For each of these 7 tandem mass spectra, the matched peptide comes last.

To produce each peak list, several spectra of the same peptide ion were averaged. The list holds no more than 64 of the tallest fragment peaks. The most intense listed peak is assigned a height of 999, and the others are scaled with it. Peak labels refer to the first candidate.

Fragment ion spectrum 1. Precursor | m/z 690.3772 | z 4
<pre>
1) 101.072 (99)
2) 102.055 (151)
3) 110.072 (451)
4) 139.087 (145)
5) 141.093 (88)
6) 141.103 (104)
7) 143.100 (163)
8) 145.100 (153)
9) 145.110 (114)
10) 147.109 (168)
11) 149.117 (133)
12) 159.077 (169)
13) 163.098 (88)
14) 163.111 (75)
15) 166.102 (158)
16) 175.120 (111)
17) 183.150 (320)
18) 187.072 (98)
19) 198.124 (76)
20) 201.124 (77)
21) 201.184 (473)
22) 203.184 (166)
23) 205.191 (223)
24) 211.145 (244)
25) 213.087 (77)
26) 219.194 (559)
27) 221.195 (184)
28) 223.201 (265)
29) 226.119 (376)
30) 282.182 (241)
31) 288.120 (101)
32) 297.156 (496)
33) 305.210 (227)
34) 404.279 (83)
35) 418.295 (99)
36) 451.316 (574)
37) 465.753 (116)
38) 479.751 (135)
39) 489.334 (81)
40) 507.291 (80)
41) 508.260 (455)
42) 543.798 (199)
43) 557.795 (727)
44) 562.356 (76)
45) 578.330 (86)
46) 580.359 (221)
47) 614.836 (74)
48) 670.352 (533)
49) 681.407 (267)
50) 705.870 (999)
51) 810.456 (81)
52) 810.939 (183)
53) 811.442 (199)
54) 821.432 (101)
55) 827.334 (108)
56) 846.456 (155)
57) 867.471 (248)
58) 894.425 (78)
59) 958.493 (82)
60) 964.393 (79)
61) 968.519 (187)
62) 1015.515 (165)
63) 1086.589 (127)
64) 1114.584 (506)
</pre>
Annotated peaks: 451.316 (y1), 580.359 (y2), 681.407 (y3), 810.456 (y4), 867.471 (y5), 968.519 (y6), 821.432 (b4), 958.493 (b5), 479.751 (b5++), 1015.515 (b6), 508.260 (b6++), 1114.584 (b7), 557.795 (b7++), 670.352 (b9++), 705.870 (b10++), 810.939 (b12++), 846.456 (b13++), 562.356 (y2-H2O), 1086.589 (a7), 159.077 (internal TG), 183.150 (internal PL-CO), 187.072 (internal GE), 198.124 (internal PQ-CO), 201.124 (internal VT), 211.145 (internal PL), 226.119 (internal PQ), 282.182 (internal APL), 288.120 (internal TGE), 297.156 (internal PQA), 507.291 (internal PQAPL), 578.330 (internal PQAPLA), 101.072 (Q immonium), 102.055 (E immonium), 110.072 (H immonium), 305.210 (cleaved tag), 811.442 (b12++ isotope)
Likeliest peptide: (+304.21)-Q(-17.03)IYEHGVPQAPLAVTGETEK(+304.21) (prob. 99%)

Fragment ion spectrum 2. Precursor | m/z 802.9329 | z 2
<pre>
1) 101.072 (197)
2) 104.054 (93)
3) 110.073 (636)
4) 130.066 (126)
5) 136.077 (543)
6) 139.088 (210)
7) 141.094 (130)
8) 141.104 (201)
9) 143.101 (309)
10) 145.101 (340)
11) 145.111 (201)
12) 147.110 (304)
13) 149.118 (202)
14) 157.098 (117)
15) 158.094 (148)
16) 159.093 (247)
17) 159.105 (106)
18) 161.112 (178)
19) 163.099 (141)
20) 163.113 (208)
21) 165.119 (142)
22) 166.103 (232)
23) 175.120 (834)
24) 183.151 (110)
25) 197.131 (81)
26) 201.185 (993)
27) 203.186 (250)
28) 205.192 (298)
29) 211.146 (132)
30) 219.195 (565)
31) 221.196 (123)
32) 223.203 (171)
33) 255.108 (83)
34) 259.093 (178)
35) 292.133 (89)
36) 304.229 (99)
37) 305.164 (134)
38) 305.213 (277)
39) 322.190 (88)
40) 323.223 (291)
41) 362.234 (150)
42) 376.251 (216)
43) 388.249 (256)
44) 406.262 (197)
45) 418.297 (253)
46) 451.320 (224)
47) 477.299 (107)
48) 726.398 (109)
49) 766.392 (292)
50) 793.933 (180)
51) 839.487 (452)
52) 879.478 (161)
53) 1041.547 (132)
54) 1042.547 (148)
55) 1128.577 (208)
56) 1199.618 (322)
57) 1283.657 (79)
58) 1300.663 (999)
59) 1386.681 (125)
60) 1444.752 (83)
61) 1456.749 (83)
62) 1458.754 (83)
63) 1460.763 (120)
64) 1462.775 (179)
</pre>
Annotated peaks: 175.120 (y1), 322.190 (y2), 726.398 (y5), 839.487 (y6), 1041.547 (y8), 1128.577 (y9), 1199.618 (y10), 406.262 (b1), 477.299 (b2), 766.392 (b5), 879.478 (b6), 1042.547 (b7), 158.094 (y1-NH3), 305.164 (y2-NH3), 793.933 (p-H2O++), 101.072 (Q immonium), 136.077 (Y immonium), 305.213 (cleaved tag)
Likeliest peptide: (+304.21)-TASSDLYQLFR (prob. 99%)

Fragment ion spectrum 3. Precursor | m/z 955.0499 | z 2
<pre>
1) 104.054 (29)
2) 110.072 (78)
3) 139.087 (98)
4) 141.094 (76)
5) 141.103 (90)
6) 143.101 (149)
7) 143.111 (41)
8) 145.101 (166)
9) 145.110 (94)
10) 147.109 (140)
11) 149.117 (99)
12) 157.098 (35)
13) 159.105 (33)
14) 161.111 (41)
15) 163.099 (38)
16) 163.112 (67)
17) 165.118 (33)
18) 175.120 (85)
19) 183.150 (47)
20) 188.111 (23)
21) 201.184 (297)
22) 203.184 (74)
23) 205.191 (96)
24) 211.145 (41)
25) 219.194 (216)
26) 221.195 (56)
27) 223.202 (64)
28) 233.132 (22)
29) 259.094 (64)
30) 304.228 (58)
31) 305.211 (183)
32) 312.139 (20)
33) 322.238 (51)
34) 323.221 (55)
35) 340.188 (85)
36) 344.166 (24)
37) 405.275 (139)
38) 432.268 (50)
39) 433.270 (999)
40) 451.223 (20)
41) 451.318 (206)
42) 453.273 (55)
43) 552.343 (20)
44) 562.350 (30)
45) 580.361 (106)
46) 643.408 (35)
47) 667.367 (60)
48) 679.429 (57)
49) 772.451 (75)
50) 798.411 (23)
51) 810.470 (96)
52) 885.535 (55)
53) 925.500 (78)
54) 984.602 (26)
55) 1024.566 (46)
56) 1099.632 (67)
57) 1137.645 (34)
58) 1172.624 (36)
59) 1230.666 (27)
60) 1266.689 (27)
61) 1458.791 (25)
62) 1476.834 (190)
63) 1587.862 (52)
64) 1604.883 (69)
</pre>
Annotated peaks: 451.318 (y1), 580.361 (y2), 679.429 (y3), 810.470 (y4), 925.500 (y5), 1024.566 (y6), 1137.645 (y7), 1266.689 (y8), 1476.834 (y10), 433.270 (b1), 643.408 (b3), 772.451 (b4), 885.535 (b5), 984.602 (b6), 1099.632 (b7), 1230.666 (b8), 1458.791 (b10), 562.350 (y2-H2O), 405.275 (a1), 183.150 (internal PL-CO), 211.145 (internal PL), 340.188 (internal PLE), 453.273 (internal PLEL), 552.343 (internal PLELV), 667.367 (internal PLELVD), 104.054 (M immonium), 305.211 (cleaved tag)
Likeliest peptide: (+304.21)-QPLELVDMVEK(+304.21) (prob. 99%)

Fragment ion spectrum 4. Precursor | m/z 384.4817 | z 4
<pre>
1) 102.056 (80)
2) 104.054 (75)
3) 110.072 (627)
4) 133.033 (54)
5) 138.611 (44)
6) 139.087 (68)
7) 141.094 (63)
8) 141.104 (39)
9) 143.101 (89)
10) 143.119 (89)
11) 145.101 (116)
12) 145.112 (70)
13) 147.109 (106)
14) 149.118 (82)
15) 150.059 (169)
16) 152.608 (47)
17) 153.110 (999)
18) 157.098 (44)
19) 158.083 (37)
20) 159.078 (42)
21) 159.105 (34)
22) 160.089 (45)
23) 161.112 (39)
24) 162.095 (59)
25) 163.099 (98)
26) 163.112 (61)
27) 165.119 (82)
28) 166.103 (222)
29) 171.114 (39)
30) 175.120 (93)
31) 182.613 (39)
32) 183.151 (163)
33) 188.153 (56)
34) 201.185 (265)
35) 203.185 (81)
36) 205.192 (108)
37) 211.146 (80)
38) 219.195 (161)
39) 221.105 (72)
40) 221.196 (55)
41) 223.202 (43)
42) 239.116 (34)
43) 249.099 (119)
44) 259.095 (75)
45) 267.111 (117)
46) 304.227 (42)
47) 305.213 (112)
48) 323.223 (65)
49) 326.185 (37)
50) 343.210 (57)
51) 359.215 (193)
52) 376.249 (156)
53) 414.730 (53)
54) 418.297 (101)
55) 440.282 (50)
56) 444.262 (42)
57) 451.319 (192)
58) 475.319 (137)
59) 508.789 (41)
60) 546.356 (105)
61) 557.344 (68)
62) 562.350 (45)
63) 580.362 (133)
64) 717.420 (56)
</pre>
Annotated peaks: 451.319 (y1), 580.362 (y2), 717.420 (y3), 359.215 (y3++), 508.789 (y6++), 418.297 (b1), 562.350 (y2-H2O), 414.730 (y4-H2O++), 102.056 (E immonium), 110.072 (H immonium), 305.213 (cleaved tag)
Likeliest peptide: (+304.21)-LTGLEHEK(+304.21) (prob. 99%)

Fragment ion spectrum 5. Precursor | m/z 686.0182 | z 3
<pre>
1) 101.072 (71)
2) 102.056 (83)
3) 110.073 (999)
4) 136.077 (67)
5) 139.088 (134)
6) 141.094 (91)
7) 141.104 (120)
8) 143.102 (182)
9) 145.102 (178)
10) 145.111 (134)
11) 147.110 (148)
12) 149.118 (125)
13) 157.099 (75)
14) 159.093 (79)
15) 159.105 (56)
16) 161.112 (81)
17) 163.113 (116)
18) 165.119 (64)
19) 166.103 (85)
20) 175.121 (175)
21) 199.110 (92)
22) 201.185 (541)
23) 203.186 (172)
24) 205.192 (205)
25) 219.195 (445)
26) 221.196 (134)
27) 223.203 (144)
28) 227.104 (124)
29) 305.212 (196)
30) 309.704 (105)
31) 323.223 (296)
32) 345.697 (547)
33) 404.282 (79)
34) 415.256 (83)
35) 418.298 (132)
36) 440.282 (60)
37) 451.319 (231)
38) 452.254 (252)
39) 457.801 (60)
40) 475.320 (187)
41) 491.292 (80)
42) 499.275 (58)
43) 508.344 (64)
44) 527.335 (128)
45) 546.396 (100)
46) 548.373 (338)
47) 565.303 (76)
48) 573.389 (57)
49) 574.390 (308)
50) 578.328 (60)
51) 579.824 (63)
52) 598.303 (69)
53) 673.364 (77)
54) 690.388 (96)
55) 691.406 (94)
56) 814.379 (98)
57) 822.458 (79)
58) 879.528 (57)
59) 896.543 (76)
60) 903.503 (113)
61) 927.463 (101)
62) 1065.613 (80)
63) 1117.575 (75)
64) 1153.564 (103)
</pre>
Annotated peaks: 598.303 (y4), 814.379 (y6), 927.463 (y7), 1153.564 (y9), 690.388 (b3), 345.697 (b3++), 903.503 (b5), 452.254 (b5++), 565.303 (b7++), 673.364 (b3-NH3), 102.056 (E immonium), 305.212 (cleaved tag)
Likeliest peptide: (+304.21)-RNDVNPEITDRFEF (prob. 90%)

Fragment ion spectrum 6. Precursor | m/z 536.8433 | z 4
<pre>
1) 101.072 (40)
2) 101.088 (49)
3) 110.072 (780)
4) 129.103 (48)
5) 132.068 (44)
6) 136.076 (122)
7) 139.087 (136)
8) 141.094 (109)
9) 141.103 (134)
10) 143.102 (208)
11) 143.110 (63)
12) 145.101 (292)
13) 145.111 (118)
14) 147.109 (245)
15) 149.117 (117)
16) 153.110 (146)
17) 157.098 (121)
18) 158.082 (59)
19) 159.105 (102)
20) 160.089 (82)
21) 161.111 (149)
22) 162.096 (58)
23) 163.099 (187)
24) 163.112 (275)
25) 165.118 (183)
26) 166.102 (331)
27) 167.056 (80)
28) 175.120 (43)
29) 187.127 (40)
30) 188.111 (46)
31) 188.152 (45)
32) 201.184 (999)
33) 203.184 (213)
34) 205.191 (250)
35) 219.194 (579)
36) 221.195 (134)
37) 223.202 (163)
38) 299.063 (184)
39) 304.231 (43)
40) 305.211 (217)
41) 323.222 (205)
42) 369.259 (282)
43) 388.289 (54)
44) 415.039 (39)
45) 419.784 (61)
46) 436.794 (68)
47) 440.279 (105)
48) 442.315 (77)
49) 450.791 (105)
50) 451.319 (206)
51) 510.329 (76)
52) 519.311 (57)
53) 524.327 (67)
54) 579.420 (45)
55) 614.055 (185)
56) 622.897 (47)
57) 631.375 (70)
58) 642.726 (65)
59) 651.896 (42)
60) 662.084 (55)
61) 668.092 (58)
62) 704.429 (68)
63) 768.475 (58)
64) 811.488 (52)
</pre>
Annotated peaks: 451.319 (y1), 442.315 (y2++), 622.897 (y5++), 704.429 (y6++), 369.259 (b1++), 450.791 (b2++), 524.327 (b3++), 631.375 (b5++), 136.076 (Y immonium), 305.211 (cleaved tag)
Likeliest peptide: (+304.21)-K(+304.21)YFVDK(+304.21)K(+304.21) (prob. 90%)

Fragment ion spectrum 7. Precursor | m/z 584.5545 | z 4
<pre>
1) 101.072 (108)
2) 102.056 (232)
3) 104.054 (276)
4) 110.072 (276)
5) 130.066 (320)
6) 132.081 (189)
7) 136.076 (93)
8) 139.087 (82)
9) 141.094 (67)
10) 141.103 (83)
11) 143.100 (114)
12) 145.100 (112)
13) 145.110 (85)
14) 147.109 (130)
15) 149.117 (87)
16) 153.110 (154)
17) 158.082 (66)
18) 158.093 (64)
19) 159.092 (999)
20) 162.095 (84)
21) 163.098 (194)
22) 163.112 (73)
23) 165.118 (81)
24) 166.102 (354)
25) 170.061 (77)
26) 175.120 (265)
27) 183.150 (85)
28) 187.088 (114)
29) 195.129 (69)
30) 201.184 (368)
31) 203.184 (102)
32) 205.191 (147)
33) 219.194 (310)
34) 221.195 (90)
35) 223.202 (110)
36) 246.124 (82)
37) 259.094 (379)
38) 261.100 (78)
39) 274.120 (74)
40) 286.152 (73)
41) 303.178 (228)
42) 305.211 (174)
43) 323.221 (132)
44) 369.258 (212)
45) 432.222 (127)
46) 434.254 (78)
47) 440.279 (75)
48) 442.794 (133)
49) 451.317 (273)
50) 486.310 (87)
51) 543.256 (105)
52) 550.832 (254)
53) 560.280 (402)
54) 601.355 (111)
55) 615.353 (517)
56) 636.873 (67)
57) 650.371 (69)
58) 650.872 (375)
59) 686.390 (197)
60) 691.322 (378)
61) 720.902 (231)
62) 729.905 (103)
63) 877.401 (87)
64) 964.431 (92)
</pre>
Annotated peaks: 175.120 (y1), 303.178 (y2), 432.222 (y3), 560.280 (y4), 691.322 (y5), 877.401 (y6), 964.431 (y7), 369.258 (b1++), 442.794 (b2++), 486.310 (b3++), 550.832 (b4++), 615.353 (b5++), 650.872 (b6++), 686.390 (b7++), 729.905 (b8++), 158.093 (y1-NH3), 286.152 (y2-NH3), 543.256 (y4-NH3), 720.902 (b8-H2O++), 246.124 (internal SW-CO), 259.094 (internal EE), 274.120 (internal SW), 101.072 (Q immonium), 102.056 (E immonium), 104.054 (M immonium), 159.092 (W immonium), 305.211 (cleaved tag)
Likeliest peptide: (+304.21)-K(+304.21)FSEEAASWMQEQR (prob. 99%)

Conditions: The sample comes from Escherichia coli. Fragmented by HCD.